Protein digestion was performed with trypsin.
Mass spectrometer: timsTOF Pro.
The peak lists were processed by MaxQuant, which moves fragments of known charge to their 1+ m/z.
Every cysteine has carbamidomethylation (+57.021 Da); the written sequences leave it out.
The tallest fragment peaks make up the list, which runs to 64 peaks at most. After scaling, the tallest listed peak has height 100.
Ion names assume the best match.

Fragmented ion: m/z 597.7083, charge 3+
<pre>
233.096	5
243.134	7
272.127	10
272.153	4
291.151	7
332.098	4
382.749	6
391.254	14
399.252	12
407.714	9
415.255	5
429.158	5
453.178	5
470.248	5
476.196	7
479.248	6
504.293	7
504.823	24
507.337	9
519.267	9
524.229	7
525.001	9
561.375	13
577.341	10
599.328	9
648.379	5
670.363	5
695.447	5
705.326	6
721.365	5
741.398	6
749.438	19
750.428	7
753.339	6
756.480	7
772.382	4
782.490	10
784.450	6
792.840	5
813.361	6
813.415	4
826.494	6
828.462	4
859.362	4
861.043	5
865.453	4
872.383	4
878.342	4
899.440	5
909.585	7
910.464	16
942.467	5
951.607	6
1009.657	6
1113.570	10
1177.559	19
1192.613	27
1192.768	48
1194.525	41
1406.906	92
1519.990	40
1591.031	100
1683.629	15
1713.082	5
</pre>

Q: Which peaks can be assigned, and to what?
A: y14 at 1591.031, y12 at 1406.906, y11 at 1192.768, y13 at 1519.990, y9++ at 504.823, y7++ at 391.254, y10++ at 561.375, b3 at 272.127, y13+++ at 507.337, y8 at 909.585, y12-NH3++ at 695.447

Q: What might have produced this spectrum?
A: AEAIK(hib)ALVKPQAIKPK (confidence 90%)